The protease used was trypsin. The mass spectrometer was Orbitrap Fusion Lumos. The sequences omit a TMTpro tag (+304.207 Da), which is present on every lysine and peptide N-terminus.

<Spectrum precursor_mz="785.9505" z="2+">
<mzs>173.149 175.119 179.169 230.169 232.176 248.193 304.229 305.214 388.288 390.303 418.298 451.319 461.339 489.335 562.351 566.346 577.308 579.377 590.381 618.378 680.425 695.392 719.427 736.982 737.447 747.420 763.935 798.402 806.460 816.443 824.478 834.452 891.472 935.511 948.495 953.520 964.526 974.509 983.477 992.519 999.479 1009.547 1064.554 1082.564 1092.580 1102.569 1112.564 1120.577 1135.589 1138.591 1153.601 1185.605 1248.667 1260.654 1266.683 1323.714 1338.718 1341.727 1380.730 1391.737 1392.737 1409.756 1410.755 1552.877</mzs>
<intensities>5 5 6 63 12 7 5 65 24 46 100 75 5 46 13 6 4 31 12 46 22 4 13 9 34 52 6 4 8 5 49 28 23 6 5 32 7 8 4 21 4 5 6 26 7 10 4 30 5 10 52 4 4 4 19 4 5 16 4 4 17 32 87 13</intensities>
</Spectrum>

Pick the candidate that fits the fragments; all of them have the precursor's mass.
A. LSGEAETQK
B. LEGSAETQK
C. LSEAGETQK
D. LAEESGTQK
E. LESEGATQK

Result: D, LAEESGTQK. The b and y ions that match come to 11 for A, 9 for B, 9 for C, 17 for D and 9 for E.

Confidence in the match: 0.99
Fragment annotation:
y1: 451.319
y2: 579.377
y3: 680.425
y4: 737.447
y5: 824.478
y6: 953.520
y7: 1082.564
y8: 1153.601
y8^2: 577.308
b1: 418.298
b2: 489.335
b3: 618.378
b4: 747.420
b5: 834.452
b6: 891.472
b7: 992.519
b8: 1120.577
y2-NH3: 562.351
y5-H2O: 806.460
y6-H2O: 935.511
y7-H2O: 1064.554
y8-H2O: 1135.589
b5-H2O: 816.443
b7-H2O: 974.509
b8-H2O: 1102.569
a1: 390.303
a2: 461.339
a3: 590.381
a4: 719.427
a7: 964.526
a8: 1092.580
cleaved tag: 305.214